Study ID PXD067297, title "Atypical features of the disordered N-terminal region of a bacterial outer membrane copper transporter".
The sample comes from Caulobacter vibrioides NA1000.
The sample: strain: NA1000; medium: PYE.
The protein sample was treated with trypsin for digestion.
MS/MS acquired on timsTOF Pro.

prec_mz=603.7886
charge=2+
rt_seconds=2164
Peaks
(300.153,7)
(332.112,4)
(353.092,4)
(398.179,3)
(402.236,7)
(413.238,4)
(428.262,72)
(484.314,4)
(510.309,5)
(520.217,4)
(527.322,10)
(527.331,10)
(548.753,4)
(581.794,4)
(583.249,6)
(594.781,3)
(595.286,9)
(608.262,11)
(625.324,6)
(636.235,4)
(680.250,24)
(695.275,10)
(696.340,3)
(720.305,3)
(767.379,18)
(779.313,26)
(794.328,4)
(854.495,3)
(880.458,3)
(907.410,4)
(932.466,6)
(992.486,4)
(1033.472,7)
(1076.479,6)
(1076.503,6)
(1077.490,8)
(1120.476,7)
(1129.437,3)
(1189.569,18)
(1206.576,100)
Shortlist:
#1 LGEIVDVPVGR with an iron(III) ion in place of three protons (+52.911 Da) (unlocalised) - 90%
Protein match: ATP synthase subunit alpha (atpA, B8H5I2)
Location: 92-102
Identified fragments:
428.262 → y4
779.313 → b7
680.250 → b6
695.275 → y6
527.331 → y5
595.286 → p-NH3(2+)
1077.490 → y10-NH3 M+1
300.153 → b3
1076.479 → y10-NH3
510.309 → y5-NH3
413.238 → b4
794.328 → y7
907.410 → y8
594.781 → p-H2O(2+)